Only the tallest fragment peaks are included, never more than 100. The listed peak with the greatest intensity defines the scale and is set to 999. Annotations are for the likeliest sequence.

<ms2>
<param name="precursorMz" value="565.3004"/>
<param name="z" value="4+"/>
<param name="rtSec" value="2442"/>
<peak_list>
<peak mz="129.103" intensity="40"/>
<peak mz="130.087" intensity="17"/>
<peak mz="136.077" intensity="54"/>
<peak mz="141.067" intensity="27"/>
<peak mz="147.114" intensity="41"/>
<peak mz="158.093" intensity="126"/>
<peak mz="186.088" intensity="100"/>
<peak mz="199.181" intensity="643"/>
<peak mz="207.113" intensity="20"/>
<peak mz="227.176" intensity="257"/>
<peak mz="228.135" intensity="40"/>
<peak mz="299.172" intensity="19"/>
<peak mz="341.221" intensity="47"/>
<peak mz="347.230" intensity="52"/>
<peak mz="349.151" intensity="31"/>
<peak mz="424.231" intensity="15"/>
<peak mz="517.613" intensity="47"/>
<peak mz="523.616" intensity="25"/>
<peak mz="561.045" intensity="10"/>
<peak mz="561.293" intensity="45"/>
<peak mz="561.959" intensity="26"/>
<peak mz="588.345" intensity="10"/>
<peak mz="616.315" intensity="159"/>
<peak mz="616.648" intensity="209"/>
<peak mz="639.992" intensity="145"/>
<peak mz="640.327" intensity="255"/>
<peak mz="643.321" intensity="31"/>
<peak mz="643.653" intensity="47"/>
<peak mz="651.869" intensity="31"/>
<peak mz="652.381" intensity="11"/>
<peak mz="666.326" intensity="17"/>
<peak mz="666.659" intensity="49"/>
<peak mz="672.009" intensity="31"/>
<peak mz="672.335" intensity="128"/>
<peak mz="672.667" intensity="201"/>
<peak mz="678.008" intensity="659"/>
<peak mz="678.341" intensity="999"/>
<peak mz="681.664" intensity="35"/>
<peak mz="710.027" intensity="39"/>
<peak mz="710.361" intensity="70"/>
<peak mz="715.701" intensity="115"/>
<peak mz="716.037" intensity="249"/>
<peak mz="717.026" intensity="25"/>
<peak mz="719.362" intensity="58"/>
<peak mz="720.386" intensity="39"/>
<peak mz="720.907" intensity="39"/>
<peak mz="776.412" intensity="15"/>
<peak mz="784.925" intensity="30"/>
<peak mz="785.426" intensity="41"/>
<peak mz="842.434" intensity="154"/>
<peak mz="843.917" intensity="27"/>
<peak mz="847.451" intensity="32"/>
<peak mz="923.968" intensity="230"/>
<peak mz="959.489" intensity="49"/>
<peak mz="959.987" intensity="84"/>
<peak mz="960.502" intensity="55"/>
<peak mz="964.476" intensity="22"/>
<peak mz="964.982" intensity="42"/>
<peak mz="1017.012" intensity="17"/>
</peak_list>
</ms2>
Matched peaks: {"147.114": "y1 +K", "347.230": "y3 +SL", "719.362": "y6 +EQD", "847.451": "y7 +K", "424.231": "y7^2+", "651.869": "y11^2+", "784.925": "y13^2+ +EH", "523.616": "y13^3+", "842.434": "y14^2+ +D", "561.959": "y14^3+", "923.968": "y15^2+ +Y", "616.315": "y15^3+", "959.489": "y16^2+ +A", "639.992": "y16^3+", "678.008": "y17^3+ +N", "715.701": "y18^3+ +L", "227.176": "b2 +LL", "341.221": "b3 +N", "129.103": "y1-H2O", "130.087": "y1-NH3", "776.412": "y13-NH3^2+", "672.335": "b6-H2O", "199.181": "a2", "561.045": "p-NH3^4+", "158.093": "int. NA-CO", "186.088": "int. NA", "228.135": "int. LN", "299.172": "int. LNA", "349.151": "int. NAY", "136.077": "immonium Y", "616.648": "y15^3+ isotope", "640.327": "y16^3+ isotope", "678.341": "y17^3+ isotope", "716.037": "y18^3+ isotope", "785.426": "y13^2+ isotope", "959.987": "y16^2+ isotope"}
First choice: LLNAYDEHQTLLKEQDSLK, probability 0.99
PTMs: none
Calculated mass: 2257.1590 Da
Share of listed intensity explained: 85%
Cleavages seen: 11 of 18
Protein match: Pre-mRNA-processing factor 39 (PRPF39, Q86UA1)
Position in protein: 587-605
Precursor neutral mass: 2257.172 Da

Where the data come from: Organism: Homo sapiens. The sample was digested using trypsin. The method of fragmentation was HCD.